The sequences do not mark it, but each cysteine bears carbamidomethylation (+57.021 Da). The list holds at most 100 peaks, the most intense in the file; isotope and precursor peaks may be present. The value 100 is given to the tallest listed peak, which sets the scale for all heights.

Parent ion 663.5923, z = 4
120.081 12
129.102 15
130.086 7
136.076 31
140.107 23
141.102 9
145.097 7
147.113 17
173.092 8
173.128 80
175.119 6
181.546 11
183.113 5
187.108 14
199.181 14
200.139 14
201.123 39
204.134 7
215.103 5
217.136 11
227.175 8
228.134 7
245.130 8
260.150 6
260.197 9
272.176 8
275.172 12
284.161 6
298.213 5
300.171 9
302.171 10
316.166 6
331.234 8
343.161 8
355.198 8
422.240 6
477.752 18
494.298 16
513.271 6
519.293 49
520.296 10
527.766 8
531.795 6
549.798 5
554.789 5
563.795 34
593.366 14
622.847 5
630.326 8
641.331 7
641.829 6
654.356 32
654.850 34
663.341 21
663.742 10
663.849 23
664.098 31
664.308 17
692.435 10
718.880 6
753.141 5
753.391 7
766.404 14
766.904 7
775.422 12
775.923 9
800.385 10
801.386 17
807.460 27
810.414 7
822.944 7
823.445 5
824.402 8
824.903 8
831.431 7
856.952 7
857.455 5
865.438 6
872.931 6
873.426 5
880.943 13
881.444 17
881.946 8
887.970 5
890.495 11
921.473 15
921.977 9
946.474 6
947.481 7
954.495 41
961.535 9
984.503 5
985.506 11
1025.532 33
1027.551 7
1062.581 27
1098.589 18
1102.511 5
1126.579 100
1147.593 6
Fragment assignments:
y1 +K 147.11
y2 +G 204.13
y3 +A 275.17
y4 +F 422.24
y5 +P 519.29
y5²⁺ 260.15
y7 +YQ 810.41
y9 +YE 1102.51
b2 +IW 300.17
b12²⁺ 775.42
b13²⁺ +Y 856.95
b14²⁺ +E 921.47
y1-H2O 129.10
y1-NH3 130.09
y2-NH3 187.11
y6-NH3 630.33
y14-NH3²⁺ 881.44
a2 272.18
int(PFA) 316.17
imm. F 120.08
imm. Y 136.08
y5 13C 520.30
b12²⁺ 13C 775.92
b13²⁺ 13C 857.46
y14-NH3²⁺ 13C 881.95
b14²⁺ 13C 921.98
Potential peptides:
#1 IWDTTQKEHLLK[+56.0262]YEYQPFAGK (confidence 80%)
#2 IWDTTQK[+56.0262]EHLLKYEYQPFAGK (confidence 5%)
#3 something unlisted (confidence 15%)
Protein: WD repeat-containing protein 1 (WDR1, O75083); Protein positions: 84-104; Precursor neutral mass: 2650.340 Da

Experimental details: Organisms in this study: Escherichia coli and Homo sapiens. Sample conditions: strain: A549; material: cells; treatment: no fixation; dose: 1 mM labeling reagent; time: 30 min labeling; medium: Ham's F-12K with 10% FBS. The peptides result from digestion with trypsin. MS2 spectra: HCD, acquired on Orbitrap Eclipse.